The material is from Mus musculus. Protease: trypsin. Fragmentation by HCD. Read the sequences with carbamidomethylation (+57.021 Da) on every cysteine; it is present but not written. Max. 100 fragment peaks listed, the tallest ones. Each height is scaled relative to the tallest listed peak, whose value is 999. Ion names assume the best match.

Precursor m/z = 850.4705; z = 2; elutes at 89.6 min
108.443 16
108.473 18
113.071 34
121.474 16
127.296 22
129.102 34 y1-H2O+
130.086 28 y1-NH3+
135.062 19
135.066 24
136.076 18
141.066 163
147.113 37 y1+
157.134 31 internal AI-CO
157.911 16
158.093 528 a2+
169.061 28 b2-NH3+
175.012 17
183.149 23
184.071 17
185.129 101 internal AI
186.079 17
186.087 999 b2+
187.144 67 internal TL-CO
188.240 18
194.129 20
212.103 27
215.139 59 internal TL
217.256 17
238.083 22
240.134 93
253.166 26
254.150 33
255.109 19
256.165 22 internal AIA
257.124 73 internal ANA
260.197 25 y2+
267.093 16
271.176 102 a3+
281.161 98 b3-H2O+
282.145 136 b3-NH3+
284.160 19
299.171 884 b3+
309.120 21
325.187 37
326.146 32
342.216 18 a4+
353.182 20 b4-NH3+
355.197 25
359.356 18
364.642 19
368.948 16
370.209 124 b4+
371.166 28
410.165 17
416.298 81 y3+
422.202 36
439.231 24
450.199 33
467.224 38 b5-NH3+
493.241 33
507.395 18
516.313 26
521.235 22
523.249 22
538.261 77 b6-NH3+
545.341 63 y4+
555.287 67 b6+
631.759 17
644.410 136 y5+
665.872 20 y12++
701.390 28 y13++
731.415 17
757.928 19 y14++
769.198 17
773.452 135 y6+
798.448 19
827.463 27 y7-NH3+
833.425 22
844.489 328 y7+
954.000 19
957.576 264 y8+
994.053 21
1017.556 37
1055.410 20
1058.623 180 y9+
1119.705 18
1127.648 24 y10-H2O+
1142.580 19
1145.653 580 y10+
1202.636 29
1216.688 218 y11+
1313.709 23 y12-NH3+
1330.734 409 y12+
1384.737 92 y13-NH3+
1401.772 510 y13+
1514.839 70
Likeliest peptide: NAIANASTLAEVERLK
Confidence: confident, 99%
Modifications: none | Elemental formula: C72H126N22O25 | Error: -0.0 ppm | Share of listed intensity explained: 82% | Backbone bonds with an ion: 14 of 15 | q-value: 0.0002 | Protein match: U2 small nuclear ribonucleoprotein A' (Snrpa1, P57784) | Taxon: Mus musculus | Measured neutral mass: 1698.926 Da | Residues the ladder does not order: N1-A2